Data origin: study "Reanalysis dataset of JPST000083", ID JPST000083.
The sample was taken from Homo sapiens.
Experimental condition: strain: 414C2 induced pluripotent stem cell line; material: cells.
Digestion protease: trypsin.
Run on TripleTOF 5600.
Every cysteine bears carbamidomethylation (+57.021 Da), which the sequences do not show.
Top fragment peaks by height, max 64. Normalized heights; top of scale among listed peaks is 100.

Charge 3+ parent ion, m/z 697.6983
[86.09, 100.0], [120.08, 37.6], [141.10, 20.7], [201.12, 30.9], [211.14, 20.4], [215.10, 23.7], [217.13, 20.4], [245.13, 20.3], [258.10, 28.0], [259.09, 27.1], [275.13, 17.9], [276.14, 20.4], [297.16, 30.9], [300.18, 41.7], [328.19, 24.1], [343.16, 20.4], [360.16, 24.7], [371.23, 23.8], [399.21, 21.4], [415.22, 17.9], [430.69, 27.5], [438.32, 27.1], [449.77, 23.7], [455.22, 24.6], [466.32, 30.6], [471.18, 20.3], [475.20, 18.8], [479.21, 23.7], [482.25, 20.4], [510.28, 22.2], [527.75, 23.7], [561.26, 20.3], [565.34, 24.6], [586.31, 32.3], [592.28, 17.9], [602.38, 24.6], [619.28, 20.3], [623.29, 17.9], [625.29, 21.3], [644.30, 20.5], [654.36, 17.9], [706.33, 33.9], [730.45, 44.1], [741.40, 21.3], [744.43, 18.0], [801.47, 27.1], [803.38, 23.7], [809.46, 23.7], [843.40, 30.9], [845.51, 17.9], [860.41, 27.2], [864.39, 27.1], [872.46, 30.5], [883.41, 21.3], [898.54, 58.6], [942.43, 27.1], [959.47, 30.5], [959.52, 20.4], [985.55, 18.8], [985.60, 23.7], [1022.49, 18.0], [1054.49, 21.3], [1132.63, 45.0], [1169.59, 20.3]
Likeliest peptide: LWYENPGVFSPAQLTQIK
Estimated confidence: very strong
Runners-up: -
Chemical formula: C99H147N23O27 | Monoisotopic mass: 2090.0837 Da | Precursor mass error: -5.1 ppm | Share of listed intensity explained: 30% | Bonds covered: 9 of 17 | Precursor neutral mass: 2090.073 Da | Order not shown by the fragments: L1-E4, F9-S10, L14-K18
Ion assignments:
Imm-F 120.08
internal PAQ 297.16
y3-NH3 371.23
y8++ 449.77
b4 592.28
y5 602.38
b5 706.33
y6 730.45
y14-H2O++ 741.40
y7 801.47
b6 803.38
b7 860.41
y8 898.54
b8-NH3 942.43
b8 959.47
y10 1132.63